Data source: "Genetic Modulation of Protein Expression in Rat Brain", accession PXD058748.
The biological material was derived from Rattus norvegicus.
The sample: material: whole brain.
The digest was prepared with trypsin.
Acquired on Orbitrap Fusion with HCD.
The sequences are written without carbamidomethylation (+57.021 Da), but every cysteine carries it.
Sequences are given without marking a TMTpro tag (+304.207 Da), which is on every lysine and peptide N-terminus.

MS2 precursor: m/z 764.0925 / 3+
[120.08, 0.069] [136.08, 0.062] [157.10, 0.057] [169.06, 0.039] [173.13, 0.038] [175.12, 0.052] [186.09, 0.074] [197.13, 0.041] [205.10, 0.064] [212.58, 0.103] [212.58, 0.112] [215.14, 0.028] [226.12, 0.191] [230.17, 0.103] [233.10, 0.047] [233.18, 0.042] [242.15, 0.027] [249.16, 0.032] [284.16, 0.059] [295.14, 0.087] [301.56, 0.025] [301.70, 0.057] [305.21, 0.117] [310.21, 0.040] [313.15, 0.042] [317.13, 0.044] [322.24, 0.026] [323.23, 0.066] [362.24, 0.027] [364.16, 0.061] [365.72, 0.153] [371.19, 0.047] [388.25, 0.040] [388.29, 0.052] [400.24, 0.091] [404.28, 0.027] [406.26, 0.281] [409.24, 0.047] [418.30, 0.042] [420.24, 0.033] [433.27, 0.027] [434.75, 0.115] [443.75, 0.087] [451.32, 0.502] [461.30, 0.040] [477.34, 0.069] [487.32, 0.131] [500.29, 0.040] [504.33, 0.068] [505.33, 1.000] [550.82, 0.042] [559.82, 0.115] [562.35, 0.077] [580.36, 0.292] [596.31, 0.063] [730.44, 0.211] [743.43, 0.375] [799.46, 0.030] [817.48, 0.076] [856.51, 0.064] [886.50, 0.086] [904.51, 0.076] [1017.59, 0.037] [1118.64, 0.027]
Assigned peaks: 451.32 y1, 580.36 y2, 743.43 y3, 856.51 y4, 406.26 b1, 505.33 b2, 730.44 b4, 817.48 b5, 904.51 b6, 1017.59 b7, 1118.64 b8, 562.35 y2-H2O, 420.24 y4-NH3++, 487.32 b2-H2O, 799.46 b5-H2O, 886.50 b6-H2O, 477.34 a2, 186.09 GQ internal, 197.13 VP internal, 205.10 TM-CO internal, 215.14 LT internal, 226.12 PQ internal, 233.10 TM internal, 242.15 QL internal, 295.14 PQS-H2O internal, 313.15 PQS internal, 317.13 MGQ internal, 136.08 Imm-Y, 305.21 whole tag
Match: TVPQSSLTMGQLYEK - 0.99
Formula: C89[13C]14H170N20[15N]4O31S; Precursor mass error: +0.9 ppm; Share of listed intensity explained: 67%; Backbone bonds with an ion: 11 of 14; Observed mass: 2289.256 Da